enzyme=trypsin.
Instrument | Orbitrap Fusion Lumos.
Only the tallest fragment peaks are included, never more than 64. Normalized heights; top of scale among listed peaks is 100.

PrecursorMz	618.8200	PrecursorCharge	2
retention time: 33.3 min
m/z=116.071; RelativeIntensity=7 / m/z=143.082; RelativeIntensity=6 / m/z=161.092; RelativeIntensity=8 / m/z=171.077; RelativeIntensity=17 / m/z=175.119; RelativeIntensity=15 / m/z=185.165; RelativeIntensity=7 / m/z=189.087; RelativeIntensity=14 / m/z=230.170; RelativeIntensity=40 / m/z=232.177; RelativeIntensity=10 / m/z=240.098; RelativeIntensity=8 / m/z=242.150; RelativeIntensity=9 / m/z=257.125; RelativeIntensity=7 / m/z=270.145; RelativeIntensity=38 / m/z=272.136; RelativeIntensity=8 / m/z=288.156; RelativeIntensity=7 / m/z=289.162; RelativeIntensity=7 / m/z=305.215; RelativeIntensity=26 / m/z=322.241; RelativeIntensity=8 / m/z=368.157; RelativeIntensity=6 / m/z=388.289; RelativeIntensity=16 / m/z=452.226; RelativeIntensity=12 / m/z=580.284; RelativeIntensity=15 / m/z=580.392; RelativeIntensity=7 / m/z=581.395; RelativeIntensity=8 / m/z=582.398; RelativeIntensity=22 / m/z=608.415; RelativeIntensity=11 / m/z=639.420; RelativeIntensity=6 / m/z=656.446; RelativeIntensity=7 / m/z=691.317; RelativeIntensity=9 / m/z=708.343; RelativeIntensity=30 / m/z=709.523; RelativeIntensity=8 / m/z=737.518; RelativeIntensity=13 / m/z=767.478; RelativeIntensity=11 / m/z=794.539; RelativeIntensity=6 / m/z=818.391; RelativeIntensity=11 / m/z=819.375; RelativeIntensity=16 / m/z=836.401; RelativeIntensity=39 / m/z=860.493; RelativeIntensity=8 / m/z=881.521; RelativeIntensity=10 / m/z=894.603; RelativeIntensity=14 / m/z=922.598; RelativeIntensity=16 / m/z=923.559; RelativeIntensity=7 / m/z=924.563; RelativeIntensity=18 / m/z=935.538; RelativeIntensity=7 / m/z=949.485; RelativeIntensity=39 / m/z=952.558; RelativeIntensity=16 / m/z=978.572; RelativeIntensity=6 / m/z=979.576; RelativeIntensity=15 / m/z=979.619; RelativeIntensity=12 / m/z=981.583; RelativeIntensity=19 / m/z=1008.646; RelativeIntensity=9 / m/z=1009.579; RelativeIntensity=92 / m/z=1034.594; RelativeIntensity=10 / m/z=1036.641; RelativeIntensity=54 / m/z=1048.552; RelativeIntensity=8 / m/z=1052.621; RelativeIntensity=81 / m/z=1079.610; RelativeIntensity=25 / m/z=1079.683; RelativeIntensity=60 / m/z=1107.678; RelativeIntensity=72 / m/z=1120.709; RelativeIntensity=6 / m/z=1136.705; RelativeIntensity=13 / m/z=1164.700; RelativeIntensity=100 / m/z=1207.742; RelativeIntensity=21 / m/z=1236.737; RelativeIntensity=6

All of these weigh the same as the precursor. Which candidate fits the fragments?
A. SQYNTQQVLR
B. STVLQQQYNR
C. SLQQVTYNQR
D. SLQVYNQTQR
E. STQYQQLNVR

(B)

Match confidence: almost certain
Explained peaks:
  161.092 a2
  171.077 b2-H2O
  175.119 y1
  189.087 b2
  270.145 b3-H2O
  272.136 y2-NH3
  288.156 b3
  289.162 y2
  452.226 y3
  580.284 y4
  691.317 y5-NH3
  708.343 y5
  819.375 y6-NH3
  836.401 y6
  949.485 y7
  1048.552 y8